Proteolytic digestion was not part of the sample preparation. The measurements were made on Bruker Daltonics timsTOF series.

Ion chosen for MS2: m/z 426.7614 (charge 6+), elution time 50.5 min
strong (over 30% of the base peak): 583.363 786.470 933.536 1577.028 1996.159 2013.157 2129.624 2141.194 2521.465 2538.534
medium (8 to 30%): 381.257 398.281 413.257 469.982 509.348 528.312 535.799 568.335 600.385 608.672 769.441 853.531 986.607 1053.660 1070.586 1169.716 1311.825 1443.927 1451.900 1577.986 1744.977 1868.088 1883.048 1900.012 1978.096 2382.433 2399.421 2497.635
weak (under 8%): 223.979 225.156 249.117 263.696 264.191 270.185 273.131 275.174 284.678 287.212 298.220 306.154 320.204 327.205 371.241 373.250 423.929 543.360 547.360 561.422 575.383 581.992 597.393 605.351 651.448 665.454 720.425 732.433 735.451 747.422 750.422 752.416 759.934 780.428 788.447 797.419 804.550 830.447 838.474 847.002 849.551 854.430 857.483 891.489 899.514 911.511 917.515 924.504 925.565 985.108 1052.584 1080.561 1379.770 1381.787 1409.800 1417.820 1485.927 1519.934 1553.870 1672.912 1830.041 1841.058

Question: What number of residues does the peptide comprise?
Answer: Its length is 20 residues.

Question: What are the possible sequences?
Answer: RLKKIRAHRGLRHFWGLRVR
Posterior probability: 0.99
Also possible: -

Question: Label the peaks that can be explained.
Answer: 543.360 (y4), 600.385 (y5), 786.470 (y6), 933.536 (y7), 1070.586 (y8), 535.799 (y8^2+), 2399.421 (y19), 270.185 (b2), 398.281 (b3), 263.696 (b4^2+), 665.454 (b11^2+), 1485.927 (b12), 2013.157 (b16), 413.257 (y3-NH3), 583.363 (y5-NH3), 769.441 (y6-NH3), 605.351 (y9-NH3^2+), 1379.770 (y11-NH3), 1672.912 (y13-NH3), 1900.012 (y15-NH3), 2141.194 (y17-NH3), 2382.433 (y19-NH3), 381.257 (b3-NH3), 509.348 (b4-NH3), 849.551 (b7-NH3), 986.607 (b8-NH3), 1311.825 (b11-H2O), 1996.159 (b16-NH3), 423.929 (precursor-NH3^6+), 327.205 (int(RGL))

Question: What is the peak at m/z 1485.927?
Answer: Assignment for m/z 1485.927: b12, i.e. the first 12 residues (RLKKIRAHRGLR), charge 1+.